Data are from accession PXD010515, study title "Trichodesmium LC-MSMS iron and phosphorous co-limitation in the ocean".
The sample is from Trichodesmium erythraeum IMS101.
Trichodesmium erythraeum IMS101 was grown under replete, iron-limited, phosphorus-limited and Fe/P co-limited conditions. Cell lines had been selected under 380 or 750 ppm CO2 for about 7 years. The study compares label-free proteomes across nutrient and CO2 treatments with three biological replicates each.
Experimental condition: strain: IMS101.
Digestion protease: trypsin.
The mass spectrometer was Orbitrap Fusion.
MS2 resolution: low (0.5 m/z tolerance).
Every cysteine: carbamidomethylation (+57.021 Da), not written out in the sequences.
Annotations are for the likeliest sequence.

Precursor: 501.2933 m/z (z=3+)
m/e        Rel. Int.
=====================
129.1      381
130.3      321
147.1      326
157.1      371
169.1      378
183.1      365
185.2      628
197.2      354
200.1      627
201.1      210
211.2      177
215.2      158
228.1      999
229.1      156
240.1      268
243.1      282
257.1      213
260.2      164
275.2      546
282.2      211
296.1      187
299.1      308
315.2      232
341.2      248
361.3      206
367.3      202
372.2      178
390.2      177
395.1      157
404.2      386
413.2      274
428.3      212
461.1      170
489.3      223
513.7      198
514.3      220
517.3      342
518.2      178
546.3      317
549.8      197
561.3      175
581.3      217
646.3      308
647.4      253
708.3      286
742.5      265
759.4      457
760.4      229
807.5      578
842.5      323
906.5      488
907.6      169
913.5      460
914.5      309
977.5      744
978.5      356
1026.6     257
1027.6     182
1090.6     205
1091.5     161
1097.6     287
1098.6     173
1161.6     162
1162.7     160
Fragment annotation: y1 = 147.1 | y2 = 275.2 | y3 = 404.2 | y4 = 517.3 | y5 = 646.3 | y6 = 759.4 | y7 = 906.5 | y8 = 977.5 | y8++ = 489.3 | y9 = 1090.6 | y9++ = 546.3 | y10 = 1161.6 | y10++ = 581.3 | b2 = 228.1 | b3 = 341.2 | b6++ = 299.1 | b7++ = 372.2 | b10++ = 549.8 | y1-H2O = 129.1 | y2-H2O = 257.1 | b4-NH3 = 395.1 | a2 = 200.1 | y6 isotope = 760.4 | y7 isotope = 907.6 | y8 isotope = 978.5 | y9 isotope = 1091.5
Candidate peptides:
1. INLALAM[Oxidation]LEIEKK - 99%
Formula: C67H120N16O20S
Monoisotopic mass: 1500.8586 Da
Share of listed intensity explained: 47%
Bond coverage: 11 of 12
From protein: TPR repeat (Tery_3950, Q10XP6)
Precursor neutral mass: 1500.858 Da
Order not shown by the fragments: I1-N2